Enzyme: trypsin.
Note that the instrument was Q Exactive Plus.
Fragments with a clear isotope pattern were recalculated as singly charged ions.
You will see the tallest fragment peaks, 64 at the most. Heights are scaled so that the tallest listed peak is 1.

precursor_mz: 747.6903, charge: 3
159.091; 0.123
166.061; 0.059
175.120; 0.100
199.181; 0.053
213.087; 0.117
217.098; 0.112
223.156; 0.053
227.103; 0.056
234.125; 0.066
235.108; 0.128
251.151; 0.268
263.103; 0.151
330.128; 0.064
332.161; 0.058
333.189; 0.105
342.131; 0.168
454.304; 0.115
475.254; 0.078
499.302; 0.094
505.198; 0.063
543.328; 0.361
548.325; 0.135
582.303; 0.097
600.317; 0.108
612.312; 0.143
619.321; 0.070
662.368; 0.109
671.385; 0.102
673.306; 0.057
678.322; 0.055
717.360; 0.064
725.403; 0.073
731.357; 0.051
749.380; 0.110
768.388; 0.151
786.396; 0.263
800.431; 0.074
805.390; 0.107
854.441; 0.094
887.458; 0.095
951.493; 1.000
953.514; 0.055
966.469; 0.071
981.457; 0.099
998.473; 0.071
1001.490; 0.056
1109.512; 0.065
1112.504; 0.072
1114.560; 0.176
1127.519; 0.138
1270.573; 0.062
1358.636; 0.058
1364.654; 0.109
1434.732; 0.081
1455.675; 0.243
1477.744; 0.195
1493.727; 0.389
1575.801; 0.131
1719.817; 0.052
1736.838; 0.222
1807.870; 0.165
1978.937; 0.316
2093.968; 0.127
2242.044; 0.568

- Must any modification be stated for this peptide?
  No, nothing to report.

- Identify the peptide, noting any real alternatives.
  LHTTFWPDEYPEIHAAADK
Conf.: 99%

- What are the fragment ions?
  159.091 imm(W)
223.156 a2
251.151 b2
342.131 int. PDE
475.254 y5
505.198 int. PDEY
582.303 b5-H2O
600.317 b5
612.312 y6
619.321 int. PEIHAA
725.403 y7
768.388 b6-H2O
786.396 b6
854.441 y8
951.493 y9
981.457 b17-H2O++
998.473 b8
1109.512 b9-H2O
1114.560 y10
1127.519 b9
1358.636 y12
1455.675 y13

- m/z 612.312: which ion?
  The annotation at m/z 612.312 is y6, which stands for the last 6 residues (HAAADK), charge 1+.

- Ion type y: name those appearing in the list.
  y5, y6, y7, y8, y9, y10, y12 and y13.

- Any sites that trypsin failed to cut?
  None.

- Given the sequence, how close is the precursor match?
  m/z (calc) = 747.6919; error = -2.1 ppm.